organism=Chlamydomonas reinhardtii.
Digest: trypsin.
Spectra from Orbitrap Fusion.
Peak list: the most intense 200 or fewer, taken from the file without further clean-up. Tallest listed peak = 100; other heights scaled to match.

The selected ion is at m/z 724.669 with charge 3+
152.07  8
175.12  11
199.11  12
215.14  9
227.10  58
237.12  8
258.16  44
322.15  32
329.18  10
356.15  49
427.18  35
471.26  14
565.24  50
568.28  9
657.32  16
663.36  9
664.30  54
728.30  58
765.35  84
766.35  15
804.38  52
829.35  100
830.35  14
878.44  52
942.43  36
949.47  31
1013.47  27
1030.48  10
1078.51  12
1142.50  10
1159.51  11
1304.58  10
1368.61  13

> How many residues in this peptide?
Residue count: 19.

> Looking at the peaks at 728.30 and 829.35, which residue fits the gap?
The step is 101.05; threonine (T) has residue mass 101.05 and matches it.

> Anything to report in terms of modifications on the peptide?
Yes. What should be reported: oxidation on M18.

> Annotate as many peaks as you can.
175.12 -> y1, 199.11 -> int PE-CO, 215.14 -> int LT, 227.10 -> int PE, 258.16 -> y2-CH4SO, 322.15 -> y2, 329.18 -> b3, 356.15 -> y5-NH3++, 427.18 -> int PEEA, 471.26 -> b5, 565.24 -> y4, 657.32 -> b7, 664.30 -> y5-CH4SO, 728.30 -> y5, 765.35 -> y6-CH4SO, 766.35 -> y6-CH4SO M+1, 804.38 -> b8, 829.35 -> y6, 830.35 -> y6 M+1, 878.44 -> y7-CH4SO, 942.43 -> y7, 949.47 -> y8-CH4SO, 1013.47 -> y8, 1030.48 -> b10, 1078.51 -> y9-CH4SO, 1142.50 -> y9, 1159.51 -> b11, 1368.61 -> y11

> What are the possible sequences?
LSQAAADFPEEALTYQDM(ox)R
Estimated probability: 99%

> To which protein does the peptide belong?
Aminotransferase class I/classII large domain-containing protein (CHLRE_06g306400v5, A0A2K3DRG3), residues 35 to 53.

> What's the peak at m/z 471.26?
Ion b5 is the peak at m/z 471.26: the first 5 residues (LSQAA), charge 1+.

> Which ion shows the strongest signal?
m/z 829.35 = y6; the last 6 residues (TYQDMR), charge 1+.

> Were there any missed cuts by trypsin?
No.